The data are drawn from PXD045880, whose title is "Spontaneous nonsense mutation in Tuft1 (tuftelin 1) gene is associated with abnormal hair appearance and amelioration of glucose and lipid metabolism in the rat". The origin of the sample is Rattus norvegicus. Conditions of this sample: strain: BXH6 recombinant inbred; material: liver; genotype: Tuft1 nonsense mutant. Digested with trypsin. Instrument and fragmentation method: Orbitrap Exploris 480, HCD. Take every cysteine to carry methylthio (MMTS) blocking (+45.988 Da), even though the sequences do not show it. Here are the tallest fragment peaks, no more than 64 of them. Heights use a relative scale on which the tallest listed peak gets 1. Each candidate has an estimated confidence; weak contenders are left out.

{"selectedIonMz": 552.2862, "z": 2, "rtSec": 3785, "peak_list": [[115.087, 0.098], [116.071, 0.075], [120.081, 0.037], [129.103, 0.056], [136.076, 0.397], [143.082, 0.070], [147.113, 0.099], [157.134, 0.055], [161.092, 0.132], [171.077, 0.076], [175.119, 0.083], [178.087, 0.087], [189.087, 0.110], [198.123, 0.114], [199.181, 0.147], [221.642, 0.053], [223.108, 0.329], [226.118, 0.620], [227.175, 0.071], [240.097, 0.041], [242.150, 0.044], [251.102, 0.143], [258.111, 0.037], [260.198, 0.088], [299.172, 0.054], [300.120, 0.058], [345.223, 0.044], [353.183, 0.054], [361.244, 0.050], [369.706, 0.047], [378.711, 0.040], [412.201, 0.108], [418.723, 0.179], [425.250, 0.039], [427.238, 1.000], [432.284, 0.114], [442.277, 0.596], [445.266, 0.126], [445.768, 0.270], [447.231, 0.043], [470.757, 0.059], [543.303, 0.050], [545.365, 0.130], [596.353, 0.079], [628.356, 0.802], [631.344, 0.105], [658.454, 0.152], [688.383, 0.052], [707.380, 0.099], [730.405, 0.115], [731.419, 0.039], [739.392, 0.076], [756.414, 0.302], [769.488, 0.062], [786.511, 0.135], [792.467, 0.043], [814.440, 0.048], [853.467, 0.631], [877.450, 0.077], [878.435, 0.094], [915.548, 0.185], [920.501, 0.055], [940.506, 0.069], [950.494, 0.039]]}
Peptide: YSPQWPGIR
Probability: 99%
Modified residues: none; Error: +1.7 ppm; Cleavages seen: 7 of 8
Explained peaks: 427.238 [y7(2+)] | 628.356 [y5] | 853.467 [y7] | 226.118 [internal-PQ] | 442.277 [y4] | 136.076 [Y immonium] | 223.108 [a2] | 756.414 [y6] | 418.723 [y7-NH3(2+)] | 251.102 [b2] | 198.123 [internal-PQ-CO] | 412.201 [internal-PQW] | 175.119 [y1] | 739.392 [y6-NH3] | 940.506 [y8] | 470.757 [y8(2+)] | 221.642 [y4(2+)] | 345.223 [y3] | 378.711 [y6(2+)] | 425.250 [y4-NH3]
Probable co-eluting peptide: STEQILATLK (2+, m/z 552.32): 147.113 [y1] | 189.087 [b2] | 260.198 [y2] | 361.244 [y3] | 432.284 [y4] | 545.365 [y5] | 658.454 [y6] | 786.511 [y7] | 915.548 [y8]